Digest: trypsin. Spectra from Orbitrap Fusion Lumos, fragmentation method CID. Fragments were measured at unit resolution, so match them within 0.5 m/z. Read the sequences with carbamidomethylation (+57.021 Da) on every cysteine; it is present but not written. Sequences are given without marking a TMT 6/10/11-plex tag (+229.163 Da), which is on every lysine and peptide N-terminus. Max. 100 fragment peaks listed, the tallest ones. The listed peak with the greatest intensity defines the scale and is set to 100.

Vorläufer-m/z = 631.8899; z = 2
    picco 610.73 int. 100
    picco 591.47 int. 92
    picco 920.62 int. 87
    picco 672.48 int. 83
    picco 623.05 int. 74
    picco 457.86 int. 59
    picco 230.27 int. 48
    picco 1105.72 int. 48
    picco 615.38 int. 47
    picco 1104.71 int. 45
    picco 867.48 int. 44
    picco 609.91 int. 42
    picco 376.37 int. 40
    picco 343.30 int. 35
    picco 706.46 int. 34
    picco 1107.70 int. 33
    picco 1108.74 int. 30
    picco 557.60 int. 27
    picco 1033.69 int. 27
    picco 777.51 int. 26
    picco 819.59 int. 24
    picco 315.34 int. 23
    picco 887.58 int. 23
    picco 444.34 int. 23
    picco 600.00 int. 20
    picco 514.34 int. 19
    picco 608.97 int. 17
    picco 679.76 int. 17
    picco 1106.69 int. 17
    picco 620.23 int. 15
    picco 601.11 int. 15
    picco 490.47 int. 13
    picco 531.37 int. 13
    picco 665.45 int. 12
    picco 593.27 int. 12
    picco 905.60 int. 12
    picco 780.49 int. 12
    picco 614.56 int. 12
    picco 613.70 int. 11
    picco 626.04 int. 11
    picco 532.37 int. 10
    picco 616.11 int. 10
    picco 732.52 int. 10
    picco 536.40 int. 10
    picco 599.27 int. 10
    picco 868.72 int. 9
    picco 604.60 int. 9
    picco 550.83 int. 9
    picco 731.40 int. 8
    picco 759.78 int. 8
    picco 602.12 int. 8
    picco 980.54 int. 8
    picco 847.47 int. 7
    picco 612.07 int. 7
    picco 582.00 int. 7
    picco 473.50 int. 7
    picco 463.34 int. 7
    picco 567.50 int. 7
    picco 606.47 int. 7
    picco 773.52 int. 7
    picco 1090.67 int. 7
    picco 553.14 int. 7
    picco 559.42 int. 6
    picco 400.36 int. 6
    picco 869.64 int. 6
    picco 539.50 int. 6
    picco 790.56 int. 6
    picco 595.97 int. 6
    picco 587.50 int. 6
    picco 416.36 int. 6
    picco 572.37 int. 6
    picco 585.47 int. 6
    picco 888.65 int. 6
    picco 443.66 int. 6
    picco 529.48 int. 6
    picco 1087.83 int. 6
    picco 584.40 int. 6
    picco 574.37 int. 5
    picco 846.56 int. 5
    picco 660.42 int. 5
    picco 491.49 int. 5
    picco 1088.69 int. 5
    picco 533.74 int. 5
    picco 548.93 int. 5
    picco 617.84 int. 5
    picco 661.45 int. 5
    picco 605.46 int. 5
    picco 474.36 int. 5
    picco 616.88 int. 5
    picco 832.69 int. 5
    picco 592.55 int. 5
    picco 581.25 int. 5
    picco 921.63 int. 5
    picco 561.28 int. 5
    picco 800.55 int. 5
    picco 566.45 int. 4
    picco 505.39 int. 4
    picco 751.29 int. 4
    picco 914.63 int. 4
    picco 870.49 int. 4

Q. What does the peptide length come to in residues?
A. Residues: 7.

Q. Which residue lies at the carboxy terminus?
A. Lysine, i.e. K.

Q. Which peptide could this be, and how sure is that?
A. ITIDTNK
Confidence: confident, 99%
Other contenders: n/a

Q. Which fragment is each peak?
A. 376.37 = y1; 490.47 = y2; 591.47 = y3; 706.46 = y4; 819.59 = y5; 920.62 = y6; 343.30 = b1; 444.34 = b2; 557.60 = b3; 672.48 = b4; 773.52 = b5; 887.58 = b6; 574.37 = y3-NH3; 539.50 = b3-H2O; 315.34 = a1; 416.36 = a2; 529.48 = a3; 623.05 = p-H2O++; 491.49 = y2 isotope; 592.55 = y3 isotope; 888.65 = b6 isotope; 921.63 = y6 isotope

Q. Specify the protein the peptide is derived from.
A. Protein PTHB1 (BBS9, Q3SYG4), residues 548 to 554.

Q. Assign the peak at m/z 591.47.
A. At m/z 591.47: y3, corresponding to the last 3 residues (TNK), charge 1+.

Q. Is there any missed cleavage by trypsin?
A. No.

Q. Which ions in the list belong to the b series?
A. b1, b2, b3, b4, b5 and b6.